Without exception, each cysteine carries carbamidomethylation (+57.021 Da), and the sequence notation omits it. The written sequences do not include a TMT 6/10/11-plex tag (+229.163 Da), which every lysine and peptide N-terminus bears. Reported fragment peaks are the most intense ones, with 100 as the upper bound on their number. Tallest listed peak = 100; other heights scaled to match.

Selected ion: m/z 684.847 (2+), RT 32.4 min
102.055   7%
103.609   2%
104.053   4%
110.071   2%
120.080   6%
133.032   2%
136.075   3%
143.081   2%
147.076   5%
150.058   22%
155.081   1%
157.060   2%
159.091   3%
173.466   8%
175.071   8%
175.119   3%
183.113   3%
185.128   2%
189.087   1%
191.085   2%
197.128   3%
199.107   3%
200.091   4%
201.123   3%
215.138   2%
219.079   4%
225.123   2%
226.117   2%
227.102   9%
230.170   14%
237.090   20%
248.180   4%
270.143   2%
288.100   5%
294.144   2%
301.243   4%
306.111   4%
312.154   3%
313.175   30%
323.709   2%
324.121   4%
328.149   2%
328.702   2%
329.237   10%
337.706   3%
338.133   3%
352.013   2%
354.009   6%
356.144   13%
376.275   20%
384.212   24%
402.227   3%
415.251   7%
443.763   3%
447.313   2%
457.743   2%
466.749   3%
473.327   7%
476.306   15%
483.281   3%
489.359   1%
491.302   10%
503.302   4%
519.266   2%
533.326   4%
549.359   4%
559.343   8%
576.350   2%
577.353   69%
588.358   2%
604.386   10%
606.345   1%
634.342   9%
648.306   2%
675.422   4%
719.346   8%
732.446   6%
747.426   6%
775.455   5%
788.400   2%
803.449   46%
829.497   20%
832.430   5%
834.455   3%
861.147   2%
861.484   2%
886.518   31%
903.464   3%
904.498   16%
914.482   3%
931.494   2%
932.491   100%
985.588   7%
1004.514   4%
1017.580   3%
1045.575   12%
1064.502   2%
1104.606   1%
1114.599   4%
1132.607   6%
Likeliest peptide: VFTPEEISSM, 99%
Mods: only the fixed ones; Matched intensity: 57%; Protein: Heat shock protein 70-like protein (CTHT_0007430, G0RYP6); Position in protein: 111-120; Protein's organism: Chaetomium thermophilum; Peptide ends: one end was not made by the enzyme; Residues the ladder does not order: P4-E5
Annotation: [(150.06, "y1"), (237.09, "y2"), (324.12, "y3"), (329.24, "b1"), (476.31, "b2"), (577.35, "b3"), (803.45, "b5"), (932.49, "b6"), (1045.58, "b7"), (1132.61, "b8"), (219.08, "y2-H2O"), (306.11, "y3-H2O"), (559.34, "b3-H2O"), (914.48, "b6-H2O"), (1114.60, "b8-H2O"), (301.24, "a1"), (549.36, "a3"), (775.46, "a5"), (904.50, "a6"), (1017.58, "a7"), (1104.61, "a8"), (147.08, "SS-CO internal"), (157.06, "SS-H2O internal"), (175.07, "SS internal"), (183.11, "IS-H2O internal"), (199.11, "TP internal"), (201.12, "IS internal"), (227.10, "PE internal"), (328.15, "TPE internal"), (338.13, "PEE-H2O internal"), (356.14, "PEE internal"), (102.06, "immonium E"), (104.05, "immonium M"), (120.08, "immonium F"), (230.17, "tag ion")]

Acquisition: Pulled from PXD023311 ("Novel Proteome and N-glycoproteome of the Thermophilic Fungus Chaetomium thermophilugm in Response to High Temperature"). Species sampled: Thermochaetoides thermophila. Sample conditions: strain: CGMCC 3.17990; material: mycelium; medium: CCM medium; time: 3 days growth; temperature: 30, 50 and 55 °C mixed in one TMT set; fraction: 10. enzyme=trypsin. For these measurements the instrument was Q Exactive Plus and fragmentation was done by HCD.